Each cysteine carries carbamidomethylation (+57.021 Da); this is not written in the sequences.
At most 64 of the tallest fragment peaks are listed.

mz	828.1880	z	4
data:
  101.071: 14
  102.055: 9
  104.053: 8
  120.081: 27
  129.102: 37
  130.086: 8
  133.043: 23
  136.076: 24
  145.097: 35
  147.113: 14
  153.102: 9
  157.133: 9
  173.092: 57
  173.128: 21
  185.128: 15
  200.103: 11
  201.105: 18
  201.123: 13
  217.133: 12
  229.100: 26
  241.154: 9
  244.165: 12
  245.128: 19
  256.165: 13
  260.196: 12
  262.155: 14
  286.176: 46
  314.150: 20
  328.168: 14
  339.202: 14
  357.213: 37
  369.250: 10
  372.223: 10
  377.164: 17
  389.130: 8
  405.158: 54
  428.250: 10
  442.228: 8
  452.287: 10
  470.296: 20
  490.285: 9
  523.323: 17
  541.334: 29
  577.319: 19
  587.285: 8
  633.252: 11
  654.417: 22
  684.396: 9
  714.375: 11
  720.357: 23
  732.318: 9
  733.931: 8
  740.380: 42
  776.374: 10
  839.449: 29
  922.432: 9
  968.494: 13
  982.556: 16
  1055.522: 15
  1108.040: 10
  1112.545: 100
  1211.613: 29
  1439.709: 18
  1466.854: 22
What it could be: {"TALALAIAQELGSKVPFCPMVGSEVYSTEIK": "90%"}
Monoisotopic mass: 3308.7036 Da
Precursor mass error: +5.8 ppm
Share of listed intensity explained: 87%
Taxon: Homo sapiens
Fragment assignments:
101.071 → immonium Q
102.055 → immonium E
104.053 → immonium M
120.081 → immonium F
129.102 → y1-H2O
130.086 → y1-NH3
133.043 → immonium C(cam)
136.076 → immonium Y
145.097 → a2
147.113 → y1
157.133 → int(AL-CO)
173.092 → b2
185.128 → int(AL)
200.103 → int(AQ)
201.105 → int(PM-CO)
217.133 → int(PF-CO)
229.100 → int(PM)
245.128 → int(PF)
256.165 → int(ALA)
260.196 → y2
286.176 → b3
328.168 → int(PMV)
339.202 → b4-H2O
357.213 → b4
369.250 → int(ALAL)
372.223 → int(GSKV)
389.130 → int(CPM)
405.158 → int(PFC)
442.228 → int(IAQE)
452.287 → b5-H2O
470.296 → b5
490.285 → y4
523.323 → b6-H2O
541.334 → b6
577.319 → y5
633.252 → int(PFCPM)
654.417 → b7
684.396 → b14++
720.357 → y13++
732.318 → int(PFCPMV)
733.931 → b15++
740.380 → y6
839.449 → y7
922.432 → y16++
968.494 → y8
982.556 → b10
1055.522 → y9
1108.040 → y20++
1112.545 → y10
1211.613 → y11
1439.709 → y13
1466.854 → b15

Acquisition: Taxonomy: Homo sapiens. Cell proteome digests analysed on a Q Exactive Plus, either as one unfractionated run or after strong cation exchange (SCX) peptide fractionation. Sample conditions: method: strong cation exchange fractionation; extract: strong cation exchange peptide fraction; fraction: SCX fraction X. Protein digestion was performed with trypsin. Fragmentation used: HCD.